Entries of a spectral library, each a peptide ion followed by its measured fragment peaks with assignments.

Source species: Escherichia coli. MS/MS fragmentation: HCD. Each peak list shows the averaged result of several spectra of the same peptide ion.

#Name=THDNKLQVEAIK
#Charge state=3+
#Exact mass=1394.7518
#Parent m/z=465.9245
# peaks
129.102   100.00 <y1-H2O>
147.113   80.27 <y1>
130.086   66.36 <y1-NH3>
689.345   48.93
239.114   48.34 <b2>
115.087   43.26
789.402   42.70
197.128   42.29
215.139   41.38
432.242   38.11 <y11^3>
187.071   33.45
143.081   31.88
503.282   29.39
261.155   22.47
110.072   21.72 <immonium H>
687.403   21.63 <y6>
195.088   21.61
690.361   21.48
559.345   20.74 <y5>
300.155   19.76 <VEA internal>
143.118   17.41
167.093   17.19
102.055   16.26 <immonium E>
684.366   15.86
545.329   15.27
800.488   15.15 <y7>
579.331   14.59 <y10^2>
561.324   14.33
244.165   13.62
246.181   13.13
670.381   13.13 <y6-NH3>
674.369   12.47
222.087   12.34
331.234   12.23 <y3>
260.197   12.19 <y2>
225.123   11.88
411.187   11.65
460.279   11.58 <y4>
229.118   10.95
159.076   10.87
Probability: 0.99